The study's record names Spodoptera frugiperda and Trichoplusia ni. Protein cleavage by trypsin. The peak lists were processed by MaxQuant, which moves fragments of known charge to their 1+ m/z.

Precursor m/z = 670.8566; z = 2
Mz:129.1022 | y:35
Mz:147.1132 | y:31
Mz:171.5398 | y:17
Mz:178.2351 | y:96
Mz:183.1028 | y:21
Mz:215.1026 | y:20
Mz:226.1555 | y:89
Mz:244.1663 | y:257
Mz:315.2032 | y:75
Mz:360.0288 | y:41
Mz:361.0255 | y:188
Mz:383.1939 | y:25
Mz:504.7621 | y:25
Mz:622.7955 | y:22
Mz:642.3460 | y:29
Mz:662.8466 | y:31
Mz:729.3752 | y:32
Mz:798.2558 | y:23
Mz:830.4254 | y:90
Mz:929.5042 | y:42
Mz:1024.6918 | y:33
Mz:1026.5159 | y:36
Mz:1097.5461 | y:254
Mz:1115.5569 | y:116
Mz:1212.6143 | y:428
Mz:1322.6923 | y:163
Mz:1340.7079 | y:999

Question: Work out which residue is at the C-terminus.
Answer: It is lysine (K).

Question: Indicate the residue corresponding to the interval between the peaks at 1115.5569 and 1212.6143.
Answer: The peaks are 97.0574 apart, matching proline (P) with residue mass 97.0528.

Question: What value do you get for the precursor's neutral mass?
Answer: The m/z less the proton mass (1.00728), all multiplied by 2, is 1339.699 Da.

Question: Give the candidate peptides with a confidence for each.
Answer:
1) KPGEVTSPTEAPK (confidence 99%)

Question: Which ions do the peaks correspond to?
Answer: 129.1022 = y(1)-18, 147.1132 = y(1), 226.1555 = b(2), 244.1663 = y(2), 315.2032 = y(3), 383.1939 = int PGEV, 642.3460 = y(6), 729.3752 = y(7), 830.4254 = y(8), 929.5042 = y(9), 1026.5159 = b(10), 1097.5461 = b(11), 1115.5569 = y(11), 1212.6143 = y(12), 1340.7079 = prec